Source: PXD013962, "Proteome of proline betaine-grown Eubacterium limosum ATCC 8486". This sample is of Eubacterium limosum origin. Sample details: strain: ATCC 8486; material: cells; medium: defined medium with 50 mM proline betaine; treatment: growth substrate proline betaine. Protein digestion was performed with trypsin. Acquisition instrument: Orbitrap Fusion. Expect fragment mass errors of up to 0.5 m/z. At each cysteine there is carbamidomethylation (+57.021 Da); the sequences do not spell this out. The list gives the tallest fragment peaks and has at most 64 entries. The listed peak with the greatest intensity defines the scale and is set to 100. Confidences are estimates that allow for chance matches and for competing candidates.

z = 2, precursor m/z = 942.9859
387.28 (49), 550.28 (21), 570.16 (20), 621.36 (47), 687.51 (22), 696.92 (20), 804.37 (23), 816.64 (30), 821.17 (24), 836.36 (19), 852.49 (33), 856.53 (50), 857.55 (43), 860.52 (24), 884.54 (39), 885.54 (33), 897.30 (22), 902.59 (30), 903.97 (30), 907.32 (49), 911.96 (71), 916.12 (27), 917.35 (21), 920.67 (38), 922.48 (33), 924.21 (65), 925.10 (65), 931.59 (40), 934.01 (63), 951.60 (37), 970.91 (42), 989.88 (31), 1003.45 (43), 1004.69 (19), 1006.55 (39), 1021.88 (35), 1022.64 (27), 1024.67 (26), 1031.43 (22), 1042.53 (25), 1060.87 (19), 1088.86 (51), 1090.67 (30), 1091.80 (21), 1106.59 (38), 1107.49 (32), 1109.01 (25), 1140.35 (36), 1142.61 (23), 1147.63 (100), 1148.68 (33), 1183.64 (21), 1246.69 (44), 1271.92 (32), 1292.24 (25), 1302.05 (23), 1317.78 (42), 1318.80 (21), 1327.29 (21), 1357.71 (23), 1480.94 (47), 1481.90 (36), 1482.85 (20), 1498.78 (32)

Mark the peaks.
387.28 is y3 | 856.53 is y7 | 1003.45 is y8 | 1090.67 is y9 | 1147.63 is y10 | 1246.69 is y11 | 1317.78 is y12 | 1142.61 is b11 | 1498.78 is b14 | 821.17 is y15-H2O++ | 550.28 is b5-H2O | 621.36 is b6-H2O | 1357.71 is a13 | 934.01 is precursor-H2O++ | 1091.80 is y9 iso1 | 1148.68 is y10 iso1 | 1318.80 is y12 iso1

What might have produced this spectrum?
EPVLEAVGSFLENLPDR
Match confidence: confident, 99%
Runners-up: none

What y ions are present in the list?
y3, y7, y8, y9, y10, y11 and y12.

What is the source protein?
Peptidase M16 (B2M23_10215, A0AAC9W358), residues 759 to 775 (not unique: other genes encoding it, 1).